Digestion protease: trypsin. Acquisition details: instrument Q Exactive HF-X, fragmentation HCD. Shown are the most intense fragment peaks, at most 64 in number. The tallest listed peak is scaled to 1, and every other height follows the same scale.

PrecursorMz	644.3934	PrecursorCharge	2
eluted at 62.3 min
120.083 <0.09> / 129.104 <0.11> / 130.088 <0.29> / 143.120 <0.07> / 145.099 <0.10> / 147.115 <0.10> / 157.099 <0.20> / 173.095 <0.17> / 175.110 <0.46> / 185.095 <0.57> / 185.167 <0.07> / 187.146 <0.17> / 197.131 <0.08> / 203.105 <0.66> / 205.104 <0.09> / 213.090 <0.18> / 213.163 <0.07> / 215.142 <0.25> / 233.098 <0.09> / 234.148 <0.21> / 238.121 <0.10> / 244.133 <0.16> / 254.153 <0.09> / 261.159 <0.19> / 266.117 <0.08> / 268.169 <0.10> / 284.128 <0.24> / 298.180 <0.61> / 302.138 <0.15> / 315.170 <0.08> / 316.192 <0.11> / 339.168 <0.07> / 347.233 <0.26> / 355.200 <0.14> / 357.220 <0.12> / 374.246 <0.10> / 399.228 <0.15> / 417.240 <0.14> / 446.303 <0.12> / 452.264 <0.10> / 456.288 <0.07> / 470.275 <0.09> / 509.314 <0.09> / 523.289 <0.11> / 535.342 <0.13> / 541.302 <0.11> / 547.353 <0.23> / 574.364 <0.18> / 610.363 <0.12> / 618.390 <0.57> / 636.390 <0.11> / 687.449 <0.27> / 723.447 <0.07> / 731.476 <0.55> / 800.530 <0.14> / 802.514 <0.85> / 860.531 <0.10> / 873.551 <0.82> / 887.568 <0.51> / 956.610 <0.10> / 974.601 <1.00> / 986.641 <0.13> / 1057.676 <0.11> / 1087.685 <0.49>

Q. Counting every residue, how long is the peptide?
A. 13 residues.

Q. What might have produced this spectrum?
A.
1. ETAVSILSLIGGK [0.90]

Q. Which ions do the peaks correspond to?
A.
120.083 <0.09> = unassigned / 129.104 <0.11> = y1-H2O / 130.088 <0.29> = y1-NH3 / 143.120 <0.07> = unassigned / 145.099 <0.10> = unassigned / 147.115 <0.10> = y1 / 157.099 <0.20> = unassigned / 173.095 <0.17> = unassigned / 175.110 <0.46> = unassigned / 185.095 <0.57> = unassigned / 185.167 <0.07> = unassigned / 187.146 <0.17> = unassigned / 197.131 <0.08> = unassigned / 203.105 <0.66> = a2 / 205.104 <0.09> = unassigned / 213.090 <0.18> = b2-H2O / 213.163 <0.07> = unassigned / 215.142 <0.25> = unassigned / 233.098 <0.09> = unassigned / 234.148 <0.21> = unassigned / 238.121 <0.10> = unassigned / 244.133 <0.16> = y3-NH3 / 254.153 <0.09> = unassigned / 261.159 <0.19> = y3 / 266.117 <0.08> = unassigned / 268.169 <0.10> = unassigned / 284.128 <0.24> = b3-H2O / 298.180 <0.61> = unassigned / 302.138 <0.15> = b3 / 315.170 <0.08> = unassigned / 316.192 <0.11> = unassigned / 339.168 <0.07> = unassigned / 347.233 <0.26> = unassigned / 355.200 <0.14> = unassigned / 357.220 <0.12> = y4-NH3 / 374.246 <0.10> = y4 / 399.228 <0.15> = unassigned / 417.240 <0.14> = unassigned / 446.303 <0.12> = unassigned / 452.264 <0.10> = unassigned / 456.288 <0.07> = unassigned / 470.275 <0.09> = unassigned / 509.314 <0.09> = unassigned / 523.289 <0.11> = unassigned / 535.342 <0.13> = unassigned / 541.302 <0.11> = unassigned / 547.353 <0.23> = unassigned / 574.364 <0.18> = y6 / 610.363 <0.12> = unassigned / 618.390 <0.57> = unassigned / 636.390 <0.11> = unassigned / 687.449 <0.27> = y7 / 723.447 <0.07> = unassigned / 731.476 <0.55> = unassigned / 800.530 <0.14> = y8 / 802.514 <0.85> = unassigned / 860.531 <0.10> = unassigned / 873.551 <0.82> = unassigned / 887.568 <0.51> = y9 / 956.610 <0.10> = unassigned / 974.601 <1.00> = unassigned / 986.641 <0.13> = y10 / 1057.676 <0.11> = y11 / 1087.685 <0.49> = unassigned